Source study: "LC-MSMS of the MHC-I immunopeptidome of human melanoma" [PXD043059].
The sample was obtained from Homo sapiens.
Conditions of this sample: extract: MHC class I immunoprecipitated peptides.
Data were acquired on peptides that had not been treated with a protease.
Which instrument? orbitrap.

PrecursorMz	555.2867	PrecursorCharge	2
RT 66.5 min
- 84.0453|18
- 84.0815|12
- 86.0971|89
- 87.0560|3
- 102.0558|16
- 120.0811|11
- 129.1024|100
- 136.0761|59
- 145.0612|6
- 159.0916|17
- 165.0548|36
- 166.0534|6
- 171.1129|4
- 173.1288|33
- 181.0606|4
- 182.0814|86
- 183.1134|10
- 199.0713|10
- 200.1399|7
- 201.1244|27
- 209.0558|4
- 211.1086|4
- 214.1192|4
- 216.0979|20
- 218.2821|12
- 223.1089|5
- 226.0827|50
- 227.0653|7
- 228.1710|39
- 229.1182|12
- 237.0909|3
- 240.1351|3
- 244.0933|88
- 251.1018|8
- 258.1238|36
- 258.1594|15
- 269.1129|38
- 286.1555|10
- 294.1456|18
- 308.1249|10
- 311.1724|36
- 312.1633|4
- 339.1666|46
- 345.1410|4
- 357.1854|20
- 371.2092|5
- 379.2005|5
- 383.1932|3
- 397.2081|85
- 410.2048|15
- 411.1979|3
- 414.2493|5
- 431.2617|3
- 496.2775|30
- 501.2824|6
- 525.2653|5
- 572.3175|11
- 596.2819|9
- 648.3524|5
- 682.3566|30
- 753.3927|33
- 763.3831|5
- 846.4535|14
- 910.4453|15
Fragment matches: 182.0814: y1 | 269.1129: y2 | 397.2081: y3 | 496.2775: y4 | 682.3566: y5 | 753.3927: y6 | 244.0933: b2 | 251.1018: y2-H2O | 379.2005: y3-H2O | 226.0827: b2-H2O | 227.0653: b2-NH3 | 339.1666: b3-H2O | 410.2048: b4-H2O | 596.2819: b5-H2O | 102.0558: a1 | 216.0979: a2 | 228.1710: int VK | 258.1238: int AW | 258.1594: int WV-CO | 286.1555: int WV | 371.2092: int LAW | 414.2493: int WVK | 501.2824: int WVKS | 84.0453: Imm-E-H2O | 84.0815: Imm-K-NH3 | 86.0971: Imm-L/I | 87.0560: Imm-N | 136.0761: Imm-Y | 159.0916: Imm-W
Best hit: ENLAWVKSY
Confidence: 0.50
Lower-ranked matches: ENIAWVKSY (prob. 0.50)
Mass alone cannot separate the I and L versions.